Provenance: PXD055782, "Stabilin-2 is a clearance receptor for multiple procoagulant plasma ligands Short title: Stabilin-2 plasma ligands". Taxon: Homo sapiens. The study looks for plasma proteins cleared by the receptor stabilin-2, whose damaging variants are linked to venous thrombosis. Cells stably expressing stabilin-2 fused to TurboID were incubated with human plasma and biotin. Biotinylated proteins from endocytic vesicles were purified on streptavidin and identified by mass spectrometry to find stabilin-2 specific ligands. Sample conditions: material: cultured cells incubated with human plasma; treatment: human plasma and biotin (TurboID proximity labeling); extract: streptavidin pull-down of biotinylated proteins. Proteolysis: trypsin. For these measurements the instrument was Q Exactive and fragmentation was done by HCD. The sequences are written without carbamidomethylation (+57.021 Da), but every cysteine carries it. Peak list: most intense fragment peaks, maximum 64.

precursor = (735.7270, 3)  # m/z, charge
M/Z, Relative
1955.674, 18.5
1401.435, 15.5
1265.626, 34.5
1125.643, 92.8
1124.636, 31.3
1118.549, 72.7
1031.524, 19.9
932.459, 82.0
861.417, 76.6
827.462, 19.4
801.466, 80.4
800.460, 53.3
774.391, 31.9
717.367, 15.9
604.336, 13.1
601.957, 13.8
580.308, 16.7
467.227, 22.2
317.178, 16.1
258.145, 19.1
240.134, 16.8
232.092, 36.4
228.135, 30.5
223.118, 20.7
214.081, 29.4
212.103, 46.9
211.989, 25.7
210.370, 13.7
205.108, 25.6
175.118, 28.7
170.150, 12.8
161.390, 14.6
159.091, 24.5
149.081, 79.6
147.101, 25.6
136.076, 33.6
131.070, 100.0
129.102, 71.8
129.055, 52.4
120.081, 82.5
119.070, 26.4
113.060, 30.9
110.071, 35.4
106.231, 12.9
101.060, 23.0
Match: KEKDVLNIFSVASGHLYER 99%
Mods: none
Theoretical neutral mass: 2204.1590 Da
Mass error: +0.1 ppm
Matched intensity: 37%
Backbone bonds with an ion: 12 of 18
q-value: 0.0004
Protein: UDP-glucose:glycoprotein glucosyltransferase 2 (UGGT2, Q9NYU1)
Protein positions: 1226-1244
Stretches of unproven order: K1-E2, K3-N7, Y17-E18
Annotated peaks:
mz,ion
110.071,imm(H)
120.081,imm(F)
136.076,imm(Y)
175.118,y1
240.134,b2-H2O
258.145,b2
467.227,y3
580.308,y4
717.367,y5
774.391,y6
827.462,b7
861.417,y7
932.459,y8
1031.524,y9
1118.549,y10
1265.626,y11